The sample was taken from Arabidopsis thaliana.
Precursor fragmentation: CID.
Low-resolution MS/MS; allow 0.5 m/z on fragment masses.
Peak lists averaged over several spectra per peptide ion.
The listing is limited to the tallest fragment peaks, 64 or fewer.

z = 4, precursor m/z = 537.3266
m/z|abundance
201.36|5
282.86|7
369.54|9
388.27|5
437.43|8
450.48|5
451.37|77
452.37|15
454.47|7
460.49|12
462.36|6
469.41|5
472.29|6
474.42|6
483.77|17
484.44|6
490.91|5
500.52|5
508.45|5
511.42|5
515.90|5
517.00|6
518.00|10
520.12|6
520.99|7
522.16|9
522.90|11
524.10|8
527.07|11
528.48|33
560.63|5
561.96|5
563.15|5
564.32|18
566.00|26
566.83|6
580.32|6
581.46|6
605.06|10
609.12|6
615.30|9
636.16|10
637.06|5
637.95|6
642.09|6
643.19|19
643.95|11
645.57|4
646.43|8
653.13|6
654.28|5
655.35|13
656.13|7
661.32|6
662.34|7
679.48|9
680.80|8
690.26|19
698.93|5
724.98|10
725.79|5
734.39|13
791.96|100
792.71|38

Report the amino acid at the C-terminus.
Lysine, i.e. K.

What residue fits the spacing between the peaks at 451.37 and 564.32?
Gap of 112.95 observed, consistent with residue mass 113.08 for leucine or isoleucine (L/I).

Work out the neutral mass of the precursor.
Evaluating 4 × (m/z − 1.00728) gives 2145.277 Da.

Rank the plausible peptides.
(itraq8)-K(itraq8)SVGDLTSADLK(itraq8)
Chance of being right: 99%

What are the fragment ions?
  451.37 y1
  564.32 y2
  679.48 y3
  369.54 b1 2+
  605.06 b6 2+
  655.35 b7 2+
  734.39 b9 2+
  791.96 b10 2+
  452.37 y1 isotope

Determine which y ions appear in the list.
y1, y2 and y3.

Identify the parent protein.
Phosphoglycerate kinase 1, chloroplastic (PGK1, Q9LD57), residues 80 to 91.

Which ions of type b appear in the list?
b1, b6, b7, b9 and b10.

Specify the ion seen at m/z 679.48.
Assignment for m/z 679.48: y3, i.e. the last 3 residues (DLK), charge 1+.